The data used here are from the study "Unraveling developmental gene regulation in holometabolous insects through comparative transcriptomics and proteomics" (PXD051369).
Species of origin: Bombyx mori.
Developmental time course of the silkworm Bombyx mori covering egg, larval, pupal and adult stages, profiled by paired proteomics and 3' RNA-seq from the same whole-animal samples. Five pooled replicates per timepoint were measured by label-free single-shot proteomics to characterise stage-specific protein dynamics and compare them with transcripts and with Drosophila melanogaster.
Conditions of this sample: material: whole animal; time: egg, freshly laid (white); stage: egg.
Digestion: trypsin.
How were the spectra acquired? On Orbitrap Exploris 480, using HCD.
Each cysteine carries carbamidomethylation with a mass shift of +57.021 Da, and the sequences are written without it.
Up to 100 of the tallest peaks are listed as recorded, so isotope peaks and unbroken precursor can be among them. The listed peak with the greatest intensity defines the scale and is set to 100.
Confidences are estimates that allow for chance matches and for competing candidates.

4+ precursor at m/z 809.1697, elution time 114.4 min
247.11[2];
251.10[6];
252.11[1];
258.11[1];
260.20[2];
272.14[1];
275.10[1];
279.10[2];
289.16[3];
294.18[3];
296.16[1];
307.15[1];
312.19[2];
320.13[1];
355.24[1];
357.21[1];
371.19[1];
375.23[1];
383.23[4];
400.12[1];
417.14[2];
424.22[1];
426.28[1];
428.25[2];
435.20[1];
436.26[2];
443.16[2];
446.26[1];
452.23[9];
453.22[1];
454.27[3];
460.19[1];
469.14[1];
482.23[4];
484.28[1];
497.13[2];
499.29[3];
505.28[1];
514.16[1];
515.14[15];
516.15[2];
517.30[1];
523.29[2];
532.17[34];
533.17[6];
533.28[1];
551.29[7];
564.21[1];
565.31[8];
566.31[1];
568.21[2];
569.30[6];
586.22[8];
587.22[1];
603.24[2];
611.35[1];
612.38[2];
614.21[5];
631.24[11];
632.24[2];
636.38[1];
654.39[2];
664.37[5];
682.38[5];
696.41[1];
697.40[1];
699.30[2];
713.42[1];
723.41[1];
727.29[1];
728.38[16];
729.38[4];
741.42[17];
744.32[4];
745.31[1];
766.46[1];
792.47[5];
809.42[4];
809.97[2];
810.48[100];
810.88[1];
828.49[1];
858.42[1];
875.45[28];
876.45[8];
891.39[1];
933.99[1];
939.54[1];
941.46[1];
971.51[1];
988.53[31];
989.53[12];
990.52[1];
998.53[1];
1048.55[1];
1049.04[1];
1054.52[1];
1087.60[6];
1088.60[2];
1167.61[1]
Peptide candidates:
- DYFTNLASLLTQEDIALTHFNLKHLCK[+27.9949] (prob. 0.15)
- DYFTNLASLLTQEDIALTHFNLK[+27.9949]HLCK (prob. 0.15)
These differ only in where the modification sits.
Observed mass: 3232.650 Da
Peak identities, assuming the first:
251.10 → a(2)
279.10 → b(2)
1048.55 → y(17)^2+
252.11 → a(2) isotope
933.99 → y(15)^2+
1049.04 → y(17)^2+ isotope